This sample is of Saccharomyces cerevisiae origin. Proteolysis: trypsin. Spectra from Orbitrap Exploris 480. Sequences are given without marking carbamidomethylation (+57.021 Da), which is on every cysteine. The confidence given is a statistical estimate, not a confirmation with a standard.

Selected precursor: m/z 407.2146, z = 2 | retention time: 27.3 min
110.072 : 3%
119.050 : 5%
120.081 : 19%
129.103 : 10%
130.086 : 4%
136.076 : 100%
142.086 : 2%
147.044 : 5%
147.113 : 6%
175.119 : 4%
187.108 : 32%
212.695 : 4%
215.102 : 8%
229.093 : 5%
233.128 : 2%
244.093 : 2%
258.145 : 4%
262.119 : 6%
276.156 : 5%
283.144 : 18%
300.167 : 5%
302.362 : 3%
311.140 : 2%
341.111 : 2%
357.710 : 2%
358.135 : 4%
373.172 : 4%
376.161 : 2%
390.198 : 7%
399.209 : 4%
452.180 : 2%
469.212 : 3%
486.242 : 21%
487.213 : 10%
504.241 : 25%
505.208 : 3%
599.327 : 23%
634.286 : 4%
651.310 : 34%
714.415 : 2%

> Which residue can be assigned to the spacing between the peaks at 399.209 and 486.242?
The peaks are 87.033 apart, matching serine (S) with residue mass 87.032.

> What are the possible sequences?
DVLSSHR
Match confidence: fairly high

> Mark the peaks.
- imm H, 110.072
- y1, 175.119
- a2, 187.108
- b2, 215.102
- y5++, 300.167
- y3, 399.209
- y4-NH3, 469.212
- y4, 486.242
- y5, 599.327

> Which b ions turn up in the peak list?
b2.

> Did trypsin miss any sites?
No.

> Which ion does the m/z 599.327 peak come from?
Assignment for m/z 599.327: y5, i.e. the last 5 residues (LSSHR), charge 1+.